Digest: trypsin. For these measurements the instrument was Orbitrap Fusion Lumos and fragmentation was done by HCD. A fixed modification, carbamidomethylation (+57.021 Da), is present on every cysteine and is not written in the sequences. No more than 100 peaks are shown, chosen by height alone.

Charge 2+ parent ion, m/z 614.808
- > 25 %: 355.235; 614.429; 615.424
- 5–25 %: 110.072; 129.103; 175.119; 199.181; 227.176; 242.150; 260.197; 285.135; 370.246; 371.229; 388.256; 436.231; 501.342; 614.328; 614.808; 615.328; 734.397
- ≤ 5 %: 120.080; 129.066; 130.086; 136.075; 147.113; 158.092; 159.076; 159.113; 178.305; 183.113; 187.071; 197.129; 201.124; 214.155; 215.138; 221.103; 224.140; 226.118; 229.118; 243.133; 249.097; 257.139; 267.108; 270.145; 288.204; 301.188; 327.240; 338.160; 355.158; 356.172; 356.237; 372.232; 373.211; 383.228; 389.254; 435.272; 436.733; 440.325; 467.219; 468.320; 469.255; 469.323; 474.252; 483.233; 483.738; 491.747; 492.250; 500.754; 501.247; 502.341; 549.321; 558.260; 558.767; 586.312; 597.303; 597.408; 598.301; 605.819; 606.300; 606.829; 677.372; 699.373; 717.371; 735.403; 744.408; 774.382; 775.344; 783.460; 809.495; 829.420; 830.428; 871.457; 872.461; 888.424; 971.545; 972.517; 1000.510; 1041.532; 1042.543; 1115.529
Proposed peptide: LDEHGQNFIR
Certainty: 99%
Competing matches: none
Formula: C53H81N17O17 | Monoisotopic mass: 1227.5996 Da | Share of listed intensity explained: 23% | Cleavages seen: 9 of 9 | Precursor neutral mass: 1227.601 Da | Cleavage: one end was not made by the enzyme | Residues whose order the peaks leave open: none
Peak identities:
* 110.072 = imm(H)
* 120.080 = imm(F)
* 158.092 = y1-NH3
* 175.119 = y1
* 201.124 = a2
* 229.118 = b2
* 288.204 = y2
* 435.272 = y3
* 436.231 = y7(2+)
* 436.733 = y7(2+) isotope
* 491.747 = y8-H2O(2+)
* 492.250 = y8-H2O(2+) isotope
* 500.754 = y8(2+)
* 549.321 = y4
* 558.260 = y9(2+)
* 558.767 = y9(2+) isotope
* 606.300 = precursor-NH3(2+)
* 614.808 = precursor(2+)
* 677.372 = y5
* 717.371 = y6-NH3
* 734.397 = y6
* 735.403 = y6 isotope
* 871.457 = y7
* 872.461 = y7 isotope
* 1000.510 = y8
* 1115.529 = y9